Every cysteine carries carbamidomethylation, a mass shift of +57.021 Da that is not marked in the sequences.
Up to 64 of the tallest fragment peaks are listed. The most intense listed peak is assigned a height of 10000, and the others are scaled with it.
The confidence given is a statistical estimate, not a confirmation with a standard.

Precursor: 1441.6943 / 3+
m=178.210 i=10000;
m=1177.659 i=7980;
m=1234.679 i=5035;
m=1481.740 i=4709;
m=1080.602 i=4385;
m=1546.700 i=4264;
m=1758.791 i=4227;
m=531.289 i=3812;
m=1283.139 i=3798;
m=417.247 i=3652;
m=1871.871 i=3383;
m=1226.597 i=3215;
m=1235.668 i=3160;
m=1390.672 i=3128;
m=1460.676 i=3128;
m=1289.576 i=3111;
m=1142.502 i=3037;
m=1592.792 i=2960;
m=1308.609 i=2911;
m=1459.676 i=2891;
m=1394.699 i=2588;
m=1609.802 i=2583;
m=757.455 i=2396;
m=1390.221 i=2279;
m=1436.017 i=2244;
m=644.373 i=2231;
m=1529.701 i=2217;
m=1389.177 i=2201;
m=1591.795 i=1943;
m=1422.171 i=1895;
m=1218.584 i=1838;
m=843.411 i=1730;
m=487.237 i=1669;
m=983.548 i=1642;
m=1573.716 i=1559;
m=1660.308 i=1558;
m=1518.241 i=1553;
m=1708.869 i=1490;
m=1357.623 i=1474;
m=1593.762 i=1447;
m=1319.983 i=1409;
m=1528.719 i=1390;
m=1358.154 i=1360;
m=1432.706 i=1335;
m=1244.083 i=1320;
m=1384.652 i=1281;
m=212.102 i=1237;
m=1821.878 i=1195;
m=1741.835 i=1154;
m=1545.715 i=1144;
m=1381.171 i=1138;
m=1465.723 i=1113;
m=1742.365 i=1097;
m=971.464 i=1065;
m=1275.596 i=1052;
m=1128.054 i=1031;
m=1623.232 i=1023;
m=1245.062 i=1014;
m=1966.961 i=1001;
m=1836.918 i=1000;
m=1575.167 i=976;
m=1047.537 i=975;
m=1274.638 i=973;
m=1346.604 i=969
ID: VGPNSVQCYHFGLSPDLPTCKEQVQSCGPPPELLNGNVK - 0.99
PTMs: only the fixed ones
Monoisotopic mass: 4322.0558 Da
Mass error: +1.2 ppm
Share of listed intensity explained: 67%
Bonds covered: 21 of 38
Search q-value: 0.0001
Precursor neutral mass: 4322.061 Da
Residues the ladder does not order: V1-H10, P15-D16, P18-C20, K21-E22, P31-E32, G36-K39
Interpreted peaks:
417.247 y4
531.289 y5
644.373 y6
757.455 y7
983.548 y9
1080.602 y10
1177.659 y11
1234.679 y12
1394.699 y13
1481.740 y14
1609.802 y15
1708.869 y16
1836.918 y17
1047.537 y19++
1226.597 y22++
1283.139 y23++
1389.177 y25++
1432.706 y26++
1142.502 b10
1289.576 b11
1346.604 b12
1459.676 b13
1546.700 b14
1758.791 b16
1871.871 b17
1244.083 b22++
1357.623 b24++
1573.716 b28++
1591.795 y15-H2O
1592.792 y15-NH3
1274.638 y23-NH3++
1528.719 b14-H2O
1529.701 b14-NH3
1436.017 prec-NH3+++
212.102 internal-PN
487.237 internal-PTCK
1460.676 b13 iso1

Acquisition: The sample was taken from Macaca mulatta. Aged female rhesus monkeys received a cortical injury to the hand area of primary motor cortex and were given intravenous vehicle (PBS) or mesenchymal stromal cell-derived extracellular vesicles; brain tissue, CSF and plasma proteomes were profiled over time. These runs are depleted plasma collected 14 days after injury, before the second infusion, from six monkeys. The sample: material: depleted plasma; health: cortical injury of primary motor cortex; time: 14 days after injury (before second infusion). Protein digestion was performed with trypsin. For these measurements the instrument was Orbitrap Fusion Lumos and fragmentation was done by HCD.